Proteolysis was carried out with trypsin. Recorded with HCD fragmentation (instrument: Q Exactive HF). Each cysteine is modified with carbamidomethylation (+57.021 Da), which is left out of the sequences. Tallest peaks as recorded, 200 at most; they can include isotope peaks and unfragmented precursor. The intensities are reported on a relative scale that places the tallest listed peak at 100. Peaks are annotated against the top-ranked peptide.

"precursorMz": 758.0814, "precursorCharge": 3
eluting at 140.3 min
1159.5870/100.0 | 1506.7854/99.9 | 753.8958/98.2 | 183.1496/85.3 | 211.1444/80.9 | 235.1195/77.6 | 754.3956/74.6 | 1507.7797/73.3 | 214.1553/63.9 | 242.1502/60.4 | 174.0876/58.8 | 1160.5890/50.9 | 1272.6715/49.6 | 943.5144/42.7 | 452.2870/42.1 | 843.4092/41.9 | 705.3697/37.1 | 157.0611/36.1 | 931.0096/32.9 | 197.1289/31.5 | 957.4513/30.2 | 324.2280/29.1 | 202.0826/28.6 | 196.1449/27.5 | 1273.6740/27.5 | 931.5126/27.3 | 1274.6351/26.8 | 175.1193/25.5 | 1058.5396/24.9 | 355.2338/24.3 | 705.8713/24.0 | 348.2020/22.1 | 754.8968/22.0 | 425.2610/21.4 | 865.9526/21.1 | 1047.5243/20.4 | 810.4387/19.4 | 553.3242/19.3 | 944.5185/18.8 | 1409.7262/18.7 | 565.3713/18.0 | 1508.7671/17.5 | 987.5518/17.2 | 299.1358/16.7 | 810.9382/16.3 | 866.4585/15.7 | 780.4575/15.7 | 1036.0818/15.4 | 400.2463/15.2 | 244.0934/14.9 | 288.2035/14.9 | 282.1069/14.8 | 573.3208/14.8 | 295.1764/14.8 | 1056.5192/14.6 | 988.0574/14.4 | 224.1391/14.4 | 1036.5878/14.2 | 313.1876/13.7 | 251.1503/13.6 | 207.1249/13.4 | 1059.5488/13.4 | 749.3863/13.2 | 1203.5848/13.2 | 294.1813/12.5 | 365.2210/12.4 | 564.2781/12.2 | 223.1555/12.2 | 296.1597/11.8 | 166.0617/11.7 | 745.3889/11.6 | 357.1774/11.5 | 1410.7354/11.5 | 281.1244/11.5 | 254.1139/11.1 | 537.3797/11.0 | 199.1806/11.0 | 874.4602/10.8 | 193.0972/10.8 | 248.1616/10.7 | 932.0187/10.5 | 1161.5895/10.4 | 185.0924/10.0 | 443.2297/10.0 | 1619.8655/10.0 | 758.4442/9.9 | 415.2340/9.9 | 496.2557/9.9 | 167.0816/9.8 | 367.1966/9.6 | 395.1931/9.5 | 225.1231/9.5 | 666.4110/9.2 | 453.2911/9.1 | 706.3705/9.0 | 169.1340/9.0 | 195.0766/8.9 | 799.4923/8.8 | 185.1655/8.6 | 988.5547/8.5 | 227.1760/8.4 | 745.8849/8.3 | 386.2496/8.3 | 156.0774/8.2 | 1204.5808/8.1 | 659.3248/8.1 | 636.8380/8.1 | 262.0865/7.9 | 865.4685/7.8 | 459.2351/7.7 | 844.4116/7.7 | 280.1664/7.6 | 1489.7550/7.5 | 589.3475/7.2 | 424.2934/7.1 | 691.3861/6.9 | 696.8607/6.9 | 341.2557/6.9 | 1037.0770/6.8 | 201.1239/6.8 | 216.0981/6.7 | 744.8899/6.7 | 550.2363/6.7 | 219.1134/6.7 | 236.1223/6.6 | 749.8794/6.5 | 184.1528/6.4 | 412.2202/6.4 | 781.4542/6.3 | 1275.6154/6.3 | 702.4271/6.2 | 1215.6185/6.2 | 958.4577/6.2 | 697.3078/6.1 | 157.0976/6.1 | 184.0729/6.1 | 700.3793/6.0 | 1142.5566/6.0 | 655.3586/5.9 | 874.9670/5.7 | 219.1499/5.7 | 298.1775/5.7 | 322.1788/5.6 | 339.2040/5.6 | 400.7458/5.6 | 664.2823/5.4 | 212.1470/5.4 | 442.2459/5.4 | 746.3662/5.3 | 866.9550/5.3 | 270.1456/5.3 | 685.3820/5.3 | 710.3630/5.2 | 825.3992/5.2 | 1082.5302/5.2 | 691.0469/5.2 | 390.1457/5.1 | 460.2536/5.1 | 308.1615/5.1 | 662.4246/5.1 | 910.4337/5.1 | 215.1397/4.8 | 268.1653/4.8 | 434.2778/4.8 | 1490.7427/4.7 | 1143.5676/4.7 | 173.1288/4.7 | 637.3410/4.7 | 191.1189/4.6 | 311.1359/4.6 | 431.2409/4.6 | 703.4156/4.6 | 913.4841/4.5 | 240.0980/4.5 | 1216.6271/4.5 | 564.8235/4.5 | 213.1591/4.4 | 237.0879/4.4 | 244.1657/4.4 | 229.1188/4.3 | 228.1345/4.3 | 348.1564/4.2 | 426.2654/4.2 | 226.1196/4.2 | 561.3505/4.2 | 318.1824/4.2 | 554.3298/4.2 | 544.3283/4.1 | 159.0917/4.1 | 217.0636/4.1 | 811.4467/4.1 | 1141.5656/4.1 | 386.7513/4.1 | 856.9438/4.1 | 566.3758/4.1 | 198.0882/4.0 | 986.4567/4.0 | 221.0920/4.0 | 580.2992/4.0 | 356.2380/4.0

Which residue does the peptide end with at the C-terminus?
That is arginine (R).

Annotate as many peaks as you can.
175.1193 is y1+; 288.2035 is y2+; 425.2610 is y3+; 553.3242 is y4+; 666.4110 is y5+; 943.5144 is y7+; 1058.5396 is y8+; 1159.5870 is y9+; 580.2992 is y9++; 1272.6715 is y10+; 636.8380 is y10++; 1409.7262 is y11+; 705.3697 is y11++; 1506.7854 is y12+; 753.8958 is y12++; 1619.8655 is y13+; 810.4387 is y13++; 874.4602 is y14++; 931.0096 is y15++; 987.5518 is y16++; 1036.0818 is y17++; 202.0826 is b2+; 299.1358 is b3+; 412.2202 is b4+; 1142.5566 is y9-NH3+; 696.8607 is y11-NH3++; 1489.7550 is y12-NH3+; 744.8899 is y12-H2O++; 745.3889 is y12-NH3++; 865.4685 is y14-H2O++; 865.9526 is y14-NH3++; 184.0729 is b2-H2O+; 281.1244 is b3-H2O+; 282.1069 is b3-NH3+; 395.1931 is b4-NH3+; 174.0876 is a2+; 157.0976 is internal SP-CO; 167.0816 is internal SP-H2O; 183.1496 is internal PL-CO; 185.0924 is internal SP; 197.1289 is internal IT-H2O; 199.1806 is internal LL-CO; 207.1249 is internal PH-CO; 211.1444 is internal PL; 214.1553 is internal LQ-CO; 215.1397 is internal IT; 223.1555 is internal HI-CO; 227.1760 is internal LL; 228.1345 is internal NL; 235.1195 is internal PH; 242.1502 is internal LQ; 251.1503 is internal HI; 280.1664 is internal SPL-H2O; 298.1775 is internal SPL; 324.2280 is internal PLL; 339.2040 is internal QLP; 348.2020 is internal LPH; 355.2338 is internal LLQ; 452.2870 is internal PLLQ; 564.2781 is internal PHITD; 565.3713 is internal PLLQL; 662.4246 is internal PLLQLP; 184.1528 is internal PL-CO isotope; 212.1470 is internal PL isotope; 236.1223 is internal PH isotope; 356.2380 is internal LLQ isotope; 426.2654 is y3+ isotope; 453.2911 is internal PLLQ isotope; 554.3298 is y4+ isotope; 566.3758 is internal PLLQL isotope; 637.3410 is y10++ isotope; 705.8713 is y11++ isotope; 706.3705 is y11++ 2nd isotope; 745.8849 is y12-NH3++ isotope; 754.3956 is y12++ isotope; 754.8968 is y12++ 2nd isotope; 810.9382 is y13++ isotope; 811.4467 is y13++ 2nd isotope; 866.4585 is y14-NH3++ isotope; 866.9550 is y14-NH3++ 2nd isotope; 874.9670 is y14++ isotope; 931.5126 is y15++ isotope; 932.0187 is y15++ 2nd isotope; 944.5185 is y7+ isotope; 988.0574 is y16++ isotope; 988.5547 is y16++ 2nd isotope; 1036.5878 is y17++ isotope; 1059.5488 is y8+ isotope; 1143.5676 is y9-NH3+ isotope; 1160.5890 is y9+ isotope; 1161.5895 is y9+ 2nd isotope; 1273.6740 is y10+ isotope; 1410.7354 is y11+ isotope; 1507.7797 is y12+ isotope

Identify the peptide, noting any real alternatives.
NSPLLQLPHITDYNLQHLR
Confidence: very strong, 99%

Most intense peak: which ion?
Peak at m/z 1159.5870, assigned y9+: the last 9 residues (TDYNLQHLR), charge 1+.